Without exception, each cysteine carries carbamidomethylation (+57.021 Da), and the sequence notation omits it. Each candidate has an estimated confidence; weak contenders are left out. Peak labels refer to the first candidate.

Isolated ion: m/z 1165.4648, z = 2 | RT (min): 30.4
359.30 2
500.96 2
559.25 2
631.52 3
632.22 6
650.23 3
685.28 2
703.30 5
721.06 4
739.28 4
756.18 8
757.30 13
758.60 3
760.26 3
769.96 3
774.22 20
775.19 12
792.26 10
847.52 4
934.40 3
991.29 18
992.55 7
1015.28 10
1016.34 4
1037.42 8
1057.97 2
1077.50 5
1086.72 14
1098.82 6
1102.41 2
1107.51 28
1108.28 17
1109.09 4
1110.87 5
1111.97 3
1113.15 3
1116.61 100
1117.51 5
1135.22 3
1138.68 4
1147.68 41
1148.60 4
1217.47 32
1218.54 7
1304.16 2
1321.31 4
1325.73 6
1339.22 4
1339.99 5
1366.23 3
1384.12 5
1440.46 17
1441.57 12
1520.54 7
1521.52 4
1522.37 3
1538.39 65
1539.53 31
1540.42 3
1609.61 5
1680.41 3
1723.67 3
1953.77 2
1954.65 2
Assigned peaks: y3 at 359.30, y5 at 632.22, b8-H2O at 703.30, y15-H3PO4 2+ at 756.18, y6 at 760.26, y14 2+ at 769.96, b9-H2O at 774.22, b9 at 792.26, y7 at 847.52, y8 at 934.40, y9 at 991.29, b12-H3PO4 at 1015.28, b12-H3PO4 isotope at 1016.34, y21-H3PO4 2+ at 1037.42, y20 2+ at 1057.97, y21 2+ at 1086.72, y10-H2O at 1102.41, b12 at 1113.15, p-H3PO4 2+ at 1116.61, y11 at 1217.47, y11 isotope at 1218.54, b14-H2O at 1321.31, b14 at 1339.22, y14-H3PO4 at 1440.46, y14-H2O at 1520.54, y14 at 1538.39, y14 isotope at 1539.53, y15 at 1609.61, b18-H2O at 1680.41, y16 at 1723.67
Likeliest peptide: ASGSGSCNAPGS[Phospho]PEGSSQLCSPR [0.99]
Modifications: phosphorylation on S12 | Elemental formula: C86H141N30O40PS2 | Theoretical neutral mass: 2328.9100 Da | Error: +2.1 ppm | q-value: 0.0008 | From protein: Bridging integrator 2 (Bin2, D3Z6Q9) | Location: 419-441 | Species: Mus musculus

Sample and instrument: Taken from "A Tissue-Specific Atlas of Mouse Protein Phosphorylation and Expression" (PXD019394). Sample from Mus musculus. Tissue protein extracts separated by SDS-PAGE (65 µg), gel slices digested in-gel with trypsin; phosphopeptides enriched by SCX fractionation and IMAC; LC-MS/MS on LTQ-Velos-Orbitrap. Recorded for this sample: run type: fraction series; material: testis; extract: phosphopeptides, SCX-IMAC enrichment; fraction: 4. Proteolytic enzyme: trypsin. The fragments were produced by CID. MS2 resolution: low (0.5 m/z tolerance).